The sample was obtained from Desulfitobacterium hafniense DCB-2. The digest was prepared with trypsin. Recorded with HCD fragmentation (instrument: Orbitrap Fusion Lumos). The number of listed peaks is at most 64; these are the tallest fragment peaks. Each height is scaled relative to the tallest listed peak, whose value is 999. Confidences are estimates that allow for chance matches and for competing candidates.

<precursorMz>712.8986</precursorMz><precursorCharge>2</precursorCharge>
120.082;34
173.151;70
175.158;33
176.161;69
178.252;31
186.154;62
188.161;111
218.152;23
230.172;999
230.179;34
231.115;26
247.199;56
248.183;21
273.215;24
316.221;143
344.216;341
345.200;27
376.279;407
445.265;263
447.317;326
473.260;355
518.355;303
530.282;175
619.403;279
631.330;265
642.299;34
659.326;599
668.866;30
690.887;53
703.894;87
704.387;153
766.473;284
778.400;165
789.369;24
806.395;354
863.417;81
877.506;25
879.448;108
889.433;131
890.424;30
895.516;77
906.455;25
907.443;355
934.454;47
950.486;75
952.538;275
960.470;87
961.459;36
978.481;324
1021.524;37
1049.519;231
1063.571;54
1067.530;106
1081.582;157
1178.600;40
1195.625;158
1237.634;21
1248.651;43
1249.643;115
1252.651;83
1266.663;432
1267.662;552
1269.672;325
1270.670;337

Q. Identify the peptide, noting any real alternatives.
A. [TMT6plex]-NEGEFTAAK[TMT6plex] - secure, 99%

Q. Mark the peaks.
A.
120.082	imm. F
230.172	intact tag
316.221	a1
344.216	b1
376.279	y1
445.265	a2
447.317	y2
473.260	b2
518.355	y3
530.282	b3
619.403	y4
631.330	a4
642.299	b4-NH3
659.326	b4
703.894	parent-H2O 2+
704.387	parent-NH3 2+
766.473	y5
778.400	a5
789.369	b5-NH3
806.395	b5
877.506	y6-H2O
879.448	a6
889.433	b6-H2O
890.424	b6-NH3
895.516	y6
907.443	b6
950.486	a7
952.538	y7
960.470	b7-H2O
961.459	b7-NH3
978.481	b7
1021.524	a8
1049.519	b8
1063.571	y8-H2O
1081.582	y8